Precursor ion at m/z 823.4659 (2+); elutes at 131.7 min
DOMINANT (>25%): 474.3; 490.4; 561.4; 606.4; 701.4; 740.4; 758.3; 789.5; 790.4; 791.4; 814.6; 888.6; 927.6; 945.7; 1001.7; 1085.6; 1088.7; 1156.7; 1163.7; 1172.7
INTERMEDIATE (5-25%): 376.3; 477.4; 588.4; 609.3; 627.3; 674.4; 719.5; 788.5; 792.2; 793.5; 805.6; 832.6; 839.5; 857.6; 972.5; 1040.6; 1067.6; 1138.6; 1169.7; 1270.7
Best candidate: EVSEISIVDIANK[TMT6plex] [99%]
PTMs: a TMT 6/10/11-plex tag on K13
Mass error: +2.1 ppm
Share of listed intensity explained: 62%
Bonds covered: 8 of 12
Source protein: Golgin subfamily B member 1 (GOLGB1, Q14789)
Location: 523-535
Taxon: Homo sapiens
Measured neutral mass: 1644.917 Da
Interpreted peaks:
ion	m/z
y1	376.3
y2	490.4
y3	561.4
b6-H2O	627.3
y4	674.4
b7-H2O	740.4
b7	758.3
y5	789.5
y5 isotope	790.4
precursor-H2O^2	814.6
b8-H2O	839.5
b8	857.6
y6	888.6
b9	972.5
y7	1001.7
b10-H2O	1067.6
b10	1085.6
y8	1088.7
b11-H2O	1138.6
b11	1156.7
b12	1270.7

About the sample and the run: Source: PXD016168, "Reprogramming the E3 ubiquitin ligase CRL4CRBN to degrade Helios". The biological source of the sample is Homo sapiens. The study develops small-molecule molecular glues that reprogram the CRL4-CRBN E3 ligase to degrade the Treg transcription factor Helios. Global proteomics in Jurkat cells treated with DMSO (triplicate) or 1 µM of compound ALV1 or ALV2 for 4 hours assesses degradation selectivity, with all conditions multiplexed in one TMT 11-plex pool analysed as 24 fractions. Sample conditions: run type: fraction series; strain: Jurkat; material: cells; health: T-cell acute lymphoblastic leukemia cell line; time: 4 hours; tmt channels: vehicle (DMSO) x3, ALV1 1 µM, ALV2 1 µM; fraction: 7. The peptides come from proteins digested with trypsin. MS2 spectra: CID, acquired on Orbitrap Fusion Lumos. Fragment m/z values are accurate only to about 0.5.